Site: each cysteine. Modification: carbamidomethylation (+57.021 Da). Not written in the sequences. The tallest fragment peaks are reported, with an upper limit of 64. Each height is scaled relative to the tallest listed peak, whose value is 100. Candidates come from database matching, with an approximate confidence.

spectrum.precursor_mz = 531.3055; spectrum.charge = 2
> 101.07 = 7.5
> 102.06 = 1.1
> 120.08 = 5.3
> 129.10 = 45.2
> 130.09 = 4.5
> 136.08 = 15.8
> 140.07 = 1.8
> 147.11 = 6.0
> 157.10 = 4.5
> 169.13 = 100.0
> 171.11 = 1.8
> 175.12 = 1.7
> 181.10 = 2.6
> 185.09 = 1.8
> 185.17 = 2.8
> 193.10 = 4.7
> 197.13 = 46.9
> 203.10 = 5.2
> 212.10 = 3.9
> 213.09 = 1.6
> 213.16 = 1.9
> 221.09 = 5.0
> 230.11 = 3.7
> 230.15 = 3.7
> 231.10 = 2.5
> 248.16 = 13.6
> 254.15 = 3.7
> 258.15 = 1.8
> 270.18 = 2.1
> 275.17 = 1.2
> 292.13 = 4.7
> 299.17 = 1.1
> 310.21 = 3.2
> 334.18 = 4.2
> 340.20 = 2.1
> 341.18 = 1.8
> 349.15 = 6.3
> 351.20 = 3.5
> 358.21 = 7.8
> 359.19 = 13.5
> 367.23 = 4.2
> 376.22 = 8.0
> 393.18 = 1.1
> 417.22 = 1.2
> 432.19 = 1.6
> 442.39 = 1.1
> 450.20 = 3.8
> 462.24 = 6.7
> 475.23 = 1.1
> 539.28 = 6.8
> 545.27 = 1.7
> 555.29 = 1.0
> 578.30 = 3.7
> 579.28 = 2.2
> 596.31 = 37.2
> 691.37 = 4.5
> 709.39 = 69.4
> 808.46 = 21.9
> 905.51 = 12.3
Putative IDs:
#1 GVPVIGYQTK - 0.99
PTMs: none; Molecular formula: C49H80N12O14; Bonds covered: 8 of 9; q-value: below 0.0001; Stretches of unproven order: G1-V2
Identified fragments: 147.11 (y1 +K) | 248.16 (y2 +T) | 376.22 (y3 +Q) | 539.28 (y4 +Y) | 596.31 (y5 +G) | 709.39 (y6 +I) | 808.46 (y7 +V) | 905.51 (y8 +P) | 157.10 (b2 +GV) | 254.15 (b3 +P) | 130.09 (y1-17) | 230.15 (y2-18) | 358.21 (y3-18) | 359.19 (y3-17) | 578.30 (y5-18) | 579.28 (y5-17) | 691.37 (y6-18) | 129.10 (a2) | 169.13 (int VP-28) | 171.11 (int IG) | 185.17 (int VI-28) | 193.10 (int GY-28) | 197.13 (int VP) | 212.10 (int QT-18) | 213.16 (int VI) | 221.09 (int GY) | 230.11 (int QT) | 270.18 (int VIG) | 292.13 (int YQ) | 310.21 (int PVI) | 334.18 (int IGY) | 349.15 (int GYQ) | 367.23 (int PVIG) | 393.18 (int YQT) | 450.20 (int GYQT) | 462.24 (int IGYQ) | 101.07 (Imm-Q) | 136.08 (Imm-Y)

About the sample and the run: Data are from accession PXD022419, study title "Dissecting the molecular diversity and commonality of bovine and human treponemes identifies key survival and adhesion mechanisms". The sample: material: cell pellet. Peptides were produced with trypsin as the protease. Recorded on Q Exactive.